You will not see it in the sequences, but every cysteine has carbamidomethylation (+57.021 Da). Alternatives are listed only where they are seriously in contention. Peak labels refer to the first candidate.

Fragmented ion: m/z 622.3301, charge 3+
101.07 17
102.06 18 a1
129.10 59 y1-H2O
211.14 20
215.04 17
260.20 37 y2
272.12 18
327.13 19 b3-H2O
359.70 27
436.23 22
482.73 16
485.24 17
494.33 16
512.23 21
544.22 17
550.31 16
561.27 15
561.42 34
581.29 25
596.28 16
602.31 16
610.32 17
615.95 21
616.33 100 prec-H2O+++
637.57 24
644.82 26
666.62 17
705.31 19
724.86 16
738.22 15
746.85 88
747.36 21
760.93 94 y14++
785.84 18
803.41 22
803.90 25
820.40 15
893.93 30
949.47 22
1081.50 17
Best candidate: ESQPLLGTVIDGMLLLK with a calcium ion in place of two protons (+37.947 Da); the site is not settled - outside chance
Neutral mass: 1863.968 Da

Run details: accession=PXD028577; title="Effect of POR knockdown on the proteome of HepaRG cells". The sample is from Homo sapiens. Peptides were produced with trypsin as the protease. The peptides were measured on 6550 iFunnel Q-TOF LC/MS.